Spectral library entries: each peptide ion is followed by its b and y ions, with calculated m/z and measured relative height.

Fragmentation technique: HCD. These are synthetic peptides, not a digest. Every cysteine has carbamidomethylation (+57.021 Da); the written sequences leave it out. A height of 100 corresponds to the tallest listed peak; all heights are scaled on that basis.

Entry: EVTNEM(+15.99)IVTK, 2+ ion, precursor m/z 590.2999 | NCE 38
peak_mz: 248.160, i: 100, label: y2 | peak_mz: 347.229, i: 63, label: y3 | peak_mz: 147.113, i: 47, label: y1 | peak_mz: 229.118, i: 30, label: b2 | peak_mz: 460.313, i: 29, label: y4 | peak_mz: 607.348, i: 27, label: y5 |
peak_mz: 736.391, i: 27, label: y6 | peak_mz: 951.482, i: 27, label: y8 | peak_mz: 850.434, i: 20, label: y7 | peak_mz: 330.166, i: 1, label: b3 | peak_mz: 573.251, i: 1, label: b5

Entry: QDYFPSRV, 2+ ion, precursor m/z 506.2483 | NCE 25
peak_mz: 458.272, i: 100, label: y4 | peak_mz: 768.404, i: 22, label: y6 | peak_mz: 605.341, i: 20, label: y5 | peak_mz: 244.093, i: 12, label: b2 | peak_mz: 407.156, i: 10, label: b3 | peak_mz: 447.709, i: 8, label: b7^2 |
peak_mz: 883.431, i: 7, label: y7 | peak_mz: 303.174, i: 5, label: y5^2 | peak_mz: 229.640, i: 5, label: y4^2 | peak_mz: 361.219, i: 4, label: y3 | peak_mz: 554.225, i: 2, label: b4 | peak_mz: 274.187, i: 1, label: y2 |
peak_mz: 384.706, i: 1, label: y6^2

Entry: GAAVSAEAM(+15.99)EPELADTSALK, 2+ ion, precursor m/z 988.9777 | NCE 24
peak_mz: 1044.557, i: 100, label: y10 | peak_mz: 1391.672, i: 46, label: y13 | peak_mz: 1320.635, i: 41, label: y12 | peak_mz: 933.398, i: 37, label: b10 | peak_mz: 1173.600, i: 36, label: y11 | peak_mz: 1520.715, i: 30, label: y14 |
peak_mz: 1678.784, i: 25, label: y16 | peak_mz: 839.896, i: 19, label: y16^2 | peak_mz: 657.320, i: 19, label: b8 | peak_mz: 586.283, i: 19, label: b7 | peak_mz: 200.103, i: 19, label: b3 | peak_mz: 1591.752, i: 18, label: y15 |
peak_mz: 705.378, i: 17, label: y7 | peak_mz: 634.341, i: 17, label: y6 | peak_mz: 299.171, i: 16, label: b4 | peak_mz: 804.356, i: 16, label: b9 | peak_mz: 457.241, i: 14, label: b6 | peak_mz: 889.430, i: 11, label: y17^2 |
peak_mz: 386.203, i: 11, label: b5 | peak_mz: 519.314, i: 10, label: y5 | peak_mz: 260.197, i: 7, label: y2 | peak_mz: 818.462, i: 7, label: y8 | peak_mz: 924.948, i: 7, label: y18^2 | peak_mz: 418.266, i: 6, label: y4 |
peak_mz: 796.380, i: 6, label: y15^2 | peak_mz: 1272.578, i: 5, label: b13 | peak_mz: 147.113, i: 5, label: y1 | peak_mz: 1343.615, i: 5, label: b14 | peak_mz: 331.234, i: 4, label: y3 | peak_mz: 760.861, i: 3, label: y14^2 |
peak_mz: 1159.494, i: 3, label: b12 | peak_mz: 1458.642, i: 2, label: b15 | peak_mz: 696.340, i: 2, label: y13^2 | peak_mz: 947.504, i: 2, label: y9 | peak_mz: 1559.689, i: 2, label: b16 | peak_mz: 1830.843, i: 2, label: b19 |
peak_mz: 1717.759, i: 1, label: b18 | peak_mz: 1030.451, i: 1, label: b11 | peak_mz: 1646.721, i: 1, label: b17 | peak_mz: 660.821, i: 1, label: y12^2 | peak_mz: 129.066, i: 1, label: b2 | peak_mz: 1777.852, i: 1, label: y17

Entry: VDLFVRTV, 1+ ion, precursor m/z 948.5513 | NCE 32
peak_mz: 734.456, i: 100, label: y6 | peak_mz: 849.483, i: 29, label: y7 | peak_mz: 328.187, i: 22, label: b3 | peak_mz: 730.425, i: 14, label: b6 | peak_mz: 475.255, i: 11, label: b4 | peak_mz: 621.372, i: 6, label: y5 |
peak_mz: 375.235, i: 5, label: y3 | peak_mz: 215.103, i: 4, label: b2

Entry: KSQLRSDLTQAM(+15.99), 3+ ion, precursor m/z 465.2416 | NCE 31
peak_mz: 166.053, i: 100, label: y1 | peak_mz: 579.317, i: 32, label: b10^2 | peak_mz: 464.764, i: 27, label: b8^2 | peak_mz: 237.090, i: 22, label: y2 | peak_mz: 515.288, i: 20, label: b9^2 | peak_mz: 614.836, i: 18, label: b11^2 |
peak_mz: 633.311, i: 9, label: y11^2 | peak_mz: 408.222, i: 7, label: b7^2 | peak_mz: 216.134, i: 2, label: b2

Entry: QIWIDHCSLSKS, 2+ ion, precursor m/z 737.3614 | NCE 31
peak_mz: 1232.573, i: 100, label: y10 | peak_mz: 933.409, i: 53, label: y8 | peak_mz: 818.383, i: 46, label: y7 | peak_mz: 242.150, i: 44, label: b2 | peak_mz: 1046.494, i: 41, label: y9 | peak_mz: 616.790, i: 34, label: y10^2 |
peak_mz: 234.145, i: 32, label: y2 | peak_mz: 321.177, i: 26, label: y3 | peak_mz: 428.229, i: 21, label: b3 | peak_mz: 681.324, i: 18, label: y6 | peak_mz: 673.332, i: 12, label: y11^2 | peak_mz: 1240.578, i: 9, label: b10 |
peak_mz: 521.293, i: 7, label: y5 | peak_mz: 1153.546, i: 7, label: b9 | peak_mz: 1040.462, i: 7, label: b8 | peak_mz: 793.399, i: 6, label: b6 | peak_mz: 523.750, i: 5, label: y9^2

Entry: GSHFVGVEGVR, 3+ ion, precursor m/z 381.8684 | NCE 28
peak_mz: 460.251, i: 100, label: y4 | peak_mz: 331.209, i: 74, label: y3 | peak_mz: 585.278, i: 53, label: b6 | peak_mz: 175.119, i: 26, label: y1 | peak_mz: 282.120, i: 15, label: b3 | peak_mz: 429.188, i: 13, label: b4 |
peak_mz: 684.346, i: 13, label: b7 | peak_mz: 616.341, i: 9, label: y6 | peak_mz: 528.257, i: 8, label: b5 | peak_mz: 500.272, i: 6, label: y9^2 | peak_mz: 274.187, i: 5, label: y2 | peak_mz: 280.164, i: 2, label: y5^2 |
peak_mz: 293.143, i: 1, label: b6^2 | peak_mz: 137.597, i: 1, label: y2^2 | peak_mz: 166.108, i: 1, label: y3^2